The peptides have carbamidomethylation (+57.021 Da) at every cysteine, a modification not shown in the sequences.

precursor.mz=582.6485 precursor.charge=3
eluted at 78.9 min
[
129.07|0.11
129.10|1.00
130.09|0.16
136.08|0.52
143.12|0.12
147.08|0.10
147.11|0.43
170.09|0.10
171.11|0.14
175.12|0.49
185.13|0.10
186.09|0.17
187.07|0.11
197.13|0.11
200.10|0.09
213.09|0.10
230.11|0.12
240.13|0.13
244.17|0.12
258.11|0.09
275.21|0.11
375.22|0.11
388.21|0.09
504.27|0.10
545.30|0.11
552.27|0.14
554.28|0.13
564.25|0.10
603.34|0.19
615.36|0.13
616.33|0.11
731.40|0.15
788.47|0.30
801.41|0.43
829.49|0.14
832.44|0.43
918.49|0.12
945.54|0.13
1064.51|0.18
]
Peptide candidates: {"KTTVDAGQLTQVEVEK": "99%"}
Formula: C74H128N20O28
Calculated monoisotopic mass: 1744.9207 Da
Precursor mass error: +1.7 ppm
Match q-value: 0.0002
Protein match: Guanylate kinase-like domain-containing protein (magu-3, P91182)
Position in protein: 136-151
Protein's organism: Caenorhabditis elegans
Neutral mass: 1744.924 Da
Residues whose order the peaks leave open: K1-D5, G7-Q8, V14-E15
Matched peaks: y1-18 129.10; y1-17 130.09; y1 147.11; y3 375.22; y4 504.27; b5 545.30; y5 603.34; b6 616.33; y6 731.40; b8 801.41; y7 832.44; y8 945.54

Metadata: organism=Caenorhabditis elegans. The enzyme used for digestion was trypsin. Fragmentation by HCD; spectra measured on Q Exactive HF.